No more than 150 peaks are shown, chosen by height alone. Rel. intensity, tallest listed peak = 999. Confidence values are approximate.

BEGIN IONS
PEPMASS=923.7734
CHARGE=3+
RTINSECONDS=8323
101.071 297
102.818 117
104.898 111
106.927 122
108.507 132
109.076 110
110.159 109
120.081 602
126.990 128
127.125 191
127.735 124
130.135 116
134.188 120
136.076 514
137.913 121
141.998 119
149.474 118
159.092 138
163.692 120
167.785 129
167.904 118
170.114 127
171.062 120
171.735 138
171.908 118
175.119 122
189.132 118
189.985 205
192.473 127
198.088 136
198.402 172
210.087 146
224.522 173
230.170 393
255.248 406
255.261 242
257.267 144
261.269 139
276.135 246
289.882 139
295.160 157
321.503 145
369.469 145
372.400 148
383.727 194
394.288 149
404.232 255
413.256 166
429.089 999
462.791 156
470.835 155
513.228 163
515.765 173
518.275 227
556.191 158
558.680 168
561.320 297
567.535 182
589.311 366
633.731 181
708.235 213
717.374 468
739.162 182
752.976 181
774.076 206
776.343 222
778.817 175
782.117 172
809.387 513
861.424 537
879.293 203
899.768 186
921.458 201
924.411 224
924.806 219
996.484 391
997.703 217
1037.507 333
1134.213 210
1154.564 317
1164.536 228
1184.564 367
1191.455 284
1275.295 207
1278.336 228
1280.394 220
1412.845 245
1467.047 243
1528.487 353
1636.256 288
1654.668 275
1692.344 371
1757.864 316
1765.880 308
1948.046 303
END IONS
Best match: [TMT6plex]-SSNAQSGYGTFQQFLDNQQYTR
Certainty: 0.90
Mods: a TMT 6/10/11-plex tag on the N-terminus
Chemical formula: C117[13C]4H178N33[15N]O41
Calculated monoisotopic mass: 2768.2993 Da
Explained intensity: 27%
Bonds covered: 9 of 21
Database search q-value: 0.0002
Fragment matches:
m/z 101.07: imm(Q)
m/z 120.08: imm(F)
m/z 127.13: tag reporter
m/z 130.14: tag reporter
m/z 136.08: imm(Y)
m/z 175.12: y1
m/z 230.17: intact tag
m/z 404.23: b2
m/z 518.28: b3
m/z 561.32: a4
m/z 589.31: b4
m/z 717.37: b5
m/z 809.39: y6
m/z 861.42: b7
m/z 1037.51: y8
m/z 1164.54: b10-H2O
m/z 1184.56: y9

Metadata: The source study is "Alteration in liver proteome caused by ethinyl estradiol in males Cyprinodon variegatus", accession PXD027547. Species of origin: Cyprinodon variegatus. The study asks how the synthetic estrogen ethinyl estradiol changes the liver proteome of adult male sheepshead minnow. Fish were exposed to 100 ng/L ethinyl estradiol or a DMSO solvent control for 7 days. Five pools per treatment, each of three fish, were labelled in one TMT10-plex set and split into 8 fractions. Conditions of this sample: run type: fraction series; material: liver; sex: male; TMT mix: 5 ethinyl estradiol 100 ng/L pools and 5 solvent control (DMSO) pools; time: 7 days exposure. The peptides come from proteins digested with trypsin. MS instrument: LTQ Orbitrap Elite.